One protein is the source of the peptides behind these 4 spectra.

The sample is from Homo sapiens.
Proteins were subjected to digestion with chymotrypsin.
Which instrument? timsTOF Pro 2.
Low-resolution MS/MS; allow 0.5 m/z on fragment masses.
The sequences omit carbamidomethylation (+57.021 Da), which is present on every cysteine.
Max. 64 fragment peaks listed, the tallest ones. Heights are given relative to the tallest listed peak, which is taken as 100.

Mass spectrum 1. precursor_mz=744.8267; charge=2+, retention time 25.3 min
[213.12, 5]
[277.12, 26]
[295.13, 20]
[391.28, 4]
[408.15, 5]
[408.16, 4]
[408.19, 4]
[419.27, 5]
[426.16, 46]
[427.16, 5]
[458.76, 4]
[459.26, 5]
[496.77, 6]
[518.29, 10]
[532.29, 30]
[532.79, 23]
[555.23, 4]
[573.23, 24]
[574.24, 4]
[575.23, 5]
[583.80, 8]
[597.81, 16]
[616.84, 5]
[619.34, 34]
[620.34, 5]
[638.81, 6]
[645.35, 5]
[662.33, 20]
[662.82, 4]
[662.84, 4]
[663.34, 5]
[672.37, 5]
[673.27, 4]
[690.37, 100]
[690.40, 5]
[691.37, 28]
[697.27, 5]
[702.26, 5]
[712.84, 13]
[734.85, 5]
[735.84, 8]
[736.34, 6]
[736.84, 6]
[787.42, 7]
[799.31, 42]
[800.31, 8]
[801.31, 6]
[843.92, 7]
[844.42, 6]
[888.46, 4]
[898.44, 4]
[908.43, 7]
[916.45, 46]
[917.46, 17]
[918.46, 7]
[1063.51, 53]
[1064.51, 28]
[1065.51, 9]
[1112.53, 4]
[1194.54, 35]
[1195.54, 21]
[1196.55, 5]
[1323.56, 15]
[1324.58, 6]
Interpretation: APIHAEAPEFMEM(ox)
Confidence: secure, 99%
Other candidates: none in contention
Peak identities:
277.12: y2-18
295.13: y2
391.28: a4
408.15: y3-18
419.27: b4
426.16: y3
427.16: y3 iso1
532.29: b10^2+
555.23: y4-18
573.23: y4
574.24: y4 iso1
597.81: b11^2+
619.34: b6
620.34: b6 iso1
662.33: a7 or b12^2+
672.37: b7-18
690.37: b7
702.26: y5
735.84: precursor-18^2+
787.42: b8
799.31: y6
800.31: y6 iso1
888.46: a9
898.44: b9-18
916.45: b9
917.46: b9 iso1
1063.51: b10
1064.51: b10 iso1
1194.54: b11
1195.54: b11 iso1
1323.56: b12
1324.58: b12 iso1

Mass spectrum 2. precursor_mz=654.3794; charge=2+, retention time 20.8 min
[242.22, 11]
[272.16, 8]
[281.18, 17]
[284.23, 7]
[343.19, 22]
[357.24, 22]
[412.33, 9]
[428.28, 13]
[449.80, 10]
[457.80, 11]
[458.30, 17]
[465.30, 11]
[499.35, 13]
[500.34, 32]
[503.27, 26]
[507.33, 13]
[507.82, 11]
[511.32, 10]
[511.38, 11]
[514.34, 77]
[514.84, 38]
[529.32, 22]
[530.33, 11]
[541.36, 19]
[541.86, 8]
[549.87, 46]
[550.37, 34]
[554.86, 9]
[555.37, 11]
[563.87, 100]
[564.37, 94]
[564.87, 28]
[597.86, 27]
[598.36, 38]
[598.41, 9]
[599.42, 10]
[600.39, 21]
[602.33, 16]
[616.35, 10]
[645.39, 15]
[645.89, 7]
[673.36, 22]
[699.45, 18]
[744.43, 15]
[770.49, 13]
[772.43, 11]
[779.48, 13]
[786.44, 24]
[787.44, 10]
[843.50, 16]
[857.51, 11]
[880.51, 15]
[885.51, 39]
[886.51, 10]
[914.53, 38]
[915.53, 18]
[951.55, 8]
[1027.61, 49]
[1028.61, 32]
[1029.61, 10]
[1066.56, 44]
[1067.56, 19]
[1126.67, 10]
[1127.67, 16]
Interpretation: LKDATSKVALVY
Confidence: secure, 99%
Other candidates: none in contention
Peak identities:
242.22: b2
281.18: y2
357.24: b3
428.28: b4
465.30: y4
511.38: b5-18
514.34: b10^2+
529.32: b5
563.87: b11^2+
564.37: y5
597.86: y11^2+
616.35: b6
645.39: precursor-18^2+
744.43: b7
779.48: y7
843.50: b8
880.51: y8
914.53: b9
915.53: b9 iso1
951.55: y9
1027.61: b10
1028.61: b10 iso1
1066.56: y10
1067.56: y10 iso1
1126.67: b11

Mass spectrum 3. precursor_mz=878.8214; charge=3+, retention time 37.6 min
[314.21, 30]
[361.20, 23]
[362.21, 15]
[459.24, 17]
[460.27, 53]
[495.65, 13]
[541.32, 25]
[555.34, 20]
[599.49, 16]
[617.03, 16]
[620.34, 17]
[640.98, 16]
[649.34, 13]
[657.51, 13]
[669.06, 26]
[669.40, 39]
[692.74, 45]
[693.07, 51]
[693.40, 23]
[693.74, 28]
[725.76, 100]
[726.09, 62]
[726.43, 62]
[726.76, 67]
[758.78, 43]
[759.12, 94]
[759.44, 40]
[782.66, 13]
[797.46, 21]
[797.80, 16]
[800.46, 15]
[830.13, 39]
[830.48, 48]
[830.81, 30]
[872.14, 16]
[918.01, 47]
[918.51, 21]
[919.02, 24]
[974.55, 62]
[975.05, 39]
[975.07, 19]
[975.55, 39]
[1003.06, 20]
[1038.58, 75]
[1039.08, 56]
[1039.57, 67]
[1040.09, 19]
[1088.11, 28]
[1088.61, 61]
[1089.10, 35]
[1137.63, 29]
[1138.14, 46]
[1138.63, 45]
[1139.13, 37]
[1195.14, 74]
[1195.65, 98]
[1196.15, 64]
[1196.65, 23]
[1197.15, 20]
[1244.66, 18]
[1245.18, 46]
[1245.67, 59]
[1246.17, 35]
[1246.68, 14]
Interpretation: AAQTSPSPKAGAATGRIVAVIGAVVDVQ
Confidence: secure, 99%
Other candidates: none in contention
Peak identities:
361.20: y3
459.24: b5
460.27: y4
541.32: y5-18
620.34: b14^2+
669.40: b22^3+ or y7-18
693.07: b23^3+
726.09: b24^3+ or y23^3+
759.12: b25^3+
797.46: b26^3+
800.46: y8
830.48: b27^3+
918.01: b20^2+
974.55: b21^2+
1003.06: b22^2+
1038.58: b23^2+
1088.11: b24^2+
1089.10: y23^2+
1138.14: b25^2+
1138.63: b13
1195.65: b26^2+
1245.18: b27^2+

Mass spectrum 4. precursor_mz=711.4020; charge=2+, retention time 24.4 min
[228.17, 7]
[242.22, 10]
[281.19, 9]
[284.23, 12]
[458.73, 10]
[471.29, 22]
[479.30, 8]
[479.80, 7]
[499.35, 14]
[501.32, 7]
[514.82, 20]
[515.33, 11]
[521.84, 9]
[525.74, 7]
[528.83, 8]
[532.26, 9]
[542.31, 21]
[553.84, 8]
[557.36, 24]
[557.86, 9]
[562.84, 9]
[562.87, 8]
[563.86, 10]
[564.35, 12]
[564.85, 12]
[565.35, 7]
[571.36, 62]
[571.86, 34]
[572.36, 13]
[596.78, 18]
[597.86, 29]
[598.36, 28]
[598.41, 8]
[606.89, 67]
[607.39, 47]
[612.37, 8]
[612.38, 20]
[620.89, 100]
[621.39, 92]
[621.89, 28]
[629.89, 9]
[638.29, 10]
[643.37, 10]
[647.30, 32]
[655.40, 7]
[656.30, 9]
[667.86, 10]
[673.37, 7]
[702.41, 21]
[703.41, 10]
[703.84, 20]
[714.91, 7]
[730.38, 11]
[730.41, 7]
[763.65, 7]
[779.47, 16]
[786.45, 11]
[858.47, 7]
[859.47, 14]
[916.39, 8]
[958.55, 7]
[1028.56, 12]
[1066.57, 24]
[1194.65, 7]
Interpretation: NLKDATSKVALVY
Confidence: secure, 99%
Other candidates: none in contention
Peak identities:
228.17: b2
281.19: y2
471.29: b4
479.30: b9^2+
514.82: b10^2+
542.31: b5
564.35: y5
571.36: b11^2+
597.86: y11^2+
620.89: b12^2+
643.37: b6
730.38: b7
779.47: y7
858.47: b8
1028.56: b10
1066.57: y10
1194.65: y11

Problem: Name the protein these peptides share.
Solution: ATP synthase F(1) complex subunit beta, mitochondrial (ATP5F1B, P06576).

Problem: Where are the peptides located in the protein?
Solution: AAQTSPSPKAGAATGRIVAVIGAVVDVQ (47-74), APIHAEAPEFMEM (164-176), NLKDATSKVALVY (257-269), LKDATSKVALVY (258-269).

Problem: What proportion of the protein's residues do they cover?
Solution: 10% (54 of 529 residues).